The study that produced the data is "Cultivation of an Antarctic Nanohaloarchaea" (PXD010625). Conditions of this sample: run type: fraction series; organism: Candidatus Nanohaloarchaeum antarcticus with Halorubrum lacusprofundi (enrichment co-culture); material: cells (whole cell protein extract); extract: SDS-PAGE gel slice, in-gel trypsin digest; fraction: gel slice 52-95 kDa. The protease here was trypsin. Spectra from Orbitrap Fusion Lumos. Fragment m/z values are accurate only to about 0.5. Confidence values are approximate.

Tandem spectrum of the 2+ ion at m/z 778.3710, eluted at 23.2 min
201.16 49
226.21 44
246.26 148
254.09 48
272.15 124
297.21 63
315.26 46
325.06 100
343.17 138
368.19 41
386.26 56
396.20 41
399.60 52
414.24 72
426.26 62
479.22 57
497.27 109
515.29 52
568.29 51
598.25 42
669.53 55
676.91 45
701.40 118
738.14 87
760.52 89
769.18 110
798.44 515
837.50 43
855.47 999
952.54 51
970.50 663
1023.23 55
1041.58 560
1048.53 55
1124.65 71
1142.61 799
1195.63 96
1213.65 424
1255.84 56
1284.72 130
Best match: EAAAATADGPPTAADAR (prob. 99%)
Elemental formula: C63H102N20O26; Precursor error: +0.0 ppm; Explained intensity: 83%; Cleavages seen: 10 of 16; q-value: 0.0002; Precursor neutral mass: 1554.727 Da
Labelled peaks: 855.47 = y9; 1142.61 = y12; 970.50 = y10; 1041.58 = y11; 798.44 = y8; 1213.65 = y13; 246.26 = y2; 343.17 = b4; 1284.72 = y14; 272.15 = b3; 701.40 = y7 or b8; 769.18 = p-18^2; 497.27 = b6-18; 1195.63 = b14; 386.26 = a5; 669.53 = y15-18^2; 515.29 = b6; 568.29 = b7-18; 201.16 = b2; 254.09 = b3-18; 315.26 = a4; 396.20 = b5-18